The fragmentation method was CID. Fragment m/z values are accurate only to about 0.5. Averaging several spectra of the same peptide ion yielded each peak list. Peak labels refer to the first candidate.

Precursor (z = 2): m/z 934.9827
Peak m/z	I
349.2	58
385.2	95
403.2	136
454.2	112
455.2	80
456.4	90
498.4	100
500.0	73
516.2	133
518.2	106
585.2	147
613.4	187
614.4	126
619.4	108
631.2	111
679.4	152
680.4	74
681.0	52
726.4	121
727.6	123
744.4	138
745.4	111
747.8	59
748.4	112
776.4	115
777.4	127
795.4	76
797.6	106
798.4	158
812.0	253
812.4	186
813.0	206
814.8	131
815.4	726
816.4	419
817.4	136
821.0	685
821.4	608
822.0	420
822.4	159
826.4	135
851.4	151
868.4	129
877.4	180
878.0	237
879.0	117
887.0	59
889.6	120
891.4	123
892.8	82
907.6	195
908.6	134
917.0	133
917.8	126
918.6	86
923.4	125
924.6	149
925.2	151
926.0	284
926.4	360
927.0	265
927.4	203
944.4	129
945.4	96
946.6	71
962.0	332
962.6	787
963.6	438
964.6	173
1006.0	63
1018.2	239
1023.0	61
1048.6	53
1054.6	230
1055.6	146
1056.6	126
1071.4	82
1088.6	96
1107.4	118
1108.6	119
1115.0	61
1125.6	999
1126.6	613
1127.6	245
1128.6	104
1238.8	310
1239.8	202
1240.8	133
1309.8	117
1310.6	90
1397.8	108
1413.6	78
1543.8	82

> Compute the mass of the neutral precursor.
In daltons, 1867.951, from (m/z − 1.00728) × 2.

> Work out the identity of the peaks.
y3 = 385.2, y4 = 456.4, b6-18 = 613.4, y5 = 619.4, b6 = 631.2, b7-18 = 726.4, b7 = 744.4, y7-18 = 797.6, y7-17 = 798.4, y7 = 815.4, y7 iso1 = 816.4, y14^2 = 821.0, b8-18 = 889.6, b8 = 907.6, b8 iso1 = 908.6, parent-18^2 = 926.4, y8 = 962.6, y8 iso1 = 963.6, b9 = 1054.6, b9 iso1 = 1055.6, y9-17 = 1108.6, y9 = 1125.6, y9 iso1 = 1126.6, y10 = 1238.8, y10 iso1 = 1239.8, y11 = 1309.8, b12 = 1413.6, y13 = 1543.8

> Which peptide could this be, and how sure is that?
DIPFSAIYFPVYAHTK
Confidence: high
Other contenders: none close

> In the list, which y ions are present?
y3, y4, y5, y7, y8, y9, y10, y11, y13 and y14.

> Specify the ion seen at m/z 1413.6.
m/z 1413.6 is labelled b12, which refers to the first 12 residues (DIPFSAIYFPVY), charge 1+.

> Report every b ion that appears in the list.
b6, b7, b8, b9 and b12.